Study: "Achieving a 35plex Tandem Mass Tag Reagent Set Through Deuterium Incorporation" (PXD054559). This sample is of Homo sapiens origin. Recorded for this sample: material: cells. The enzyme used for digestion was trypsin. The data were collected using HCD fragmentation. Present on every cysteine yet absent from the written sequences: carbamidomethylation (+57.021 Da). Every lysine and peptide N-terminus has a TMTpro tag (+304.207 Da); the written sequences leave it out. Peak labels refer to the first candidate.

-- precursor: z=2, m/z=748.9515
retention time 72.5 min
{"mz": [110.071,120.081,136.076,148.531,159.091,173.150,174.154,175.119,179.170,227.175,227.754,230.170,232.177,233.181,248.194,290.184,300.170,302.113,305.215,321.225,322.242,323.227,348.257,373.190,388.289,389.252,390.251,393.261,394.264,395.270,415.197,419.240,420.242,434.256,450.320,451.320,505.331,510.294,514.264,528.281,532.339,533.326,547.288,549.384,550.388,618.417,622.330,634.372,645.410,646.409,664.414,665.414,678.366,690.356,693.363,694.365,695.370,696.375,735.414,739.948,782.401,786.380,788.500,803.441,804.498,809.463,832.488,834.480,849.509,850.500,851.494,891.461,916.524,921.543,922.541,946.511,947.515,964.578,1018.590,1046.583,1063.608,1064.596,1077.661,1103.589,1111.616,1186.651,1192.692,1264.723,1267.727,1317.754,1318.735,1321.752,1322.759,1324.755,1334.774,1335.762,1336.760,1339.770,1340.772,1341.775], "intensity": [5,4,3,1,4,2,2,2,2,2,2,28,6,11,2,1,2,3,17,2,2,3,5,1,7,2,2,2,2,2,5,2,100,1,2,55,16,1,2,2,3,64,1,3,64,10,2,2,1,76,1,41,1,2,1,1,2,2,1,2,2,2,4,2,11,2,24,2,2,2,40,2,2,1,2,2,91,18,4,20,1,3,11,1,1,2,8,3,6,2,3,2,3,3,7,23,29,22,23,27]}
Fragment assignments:
imm W: 159.091
int(IL): 227.175
int(LW): 300.170
int(WD): 302.113
whole tag: 305.215
int(LWD): 415.197
b1+: 420.242
y1+: 451.320
a2+: 505.331
int(LWDV): 514.264
int(ILWD): 528.281
b2+: 533.326
y2+: 550.388
a3+: 618.417
b3+: 646.409
y3+: 665.414
p-H2O++: 739.948
a4+: 804.498
b4+: 832.488
y4+: 851.494
b5+: 947.515
y5+: 964.578
a6+: 1018.590
b6+: 1046.583
y6+: 1077.661
Putative IDs:
- DILWDVK | 0.99
Modified residues: only the fixed ones
Elemental formula: C58[13C]14H115N11[15N]4O18
Precursor mass error: -0.7 ppm
Share of listed intensity explained: 68%
Cleavages seen: 6 of 6
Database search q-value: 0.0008
Source protein: Leucine--tRNA ligase, mitochondrial (LARS2, Q15031)
Residues: 675-681
Precursor neutral mass: 1495.888 Da
Residues whose order the peaks leave open: none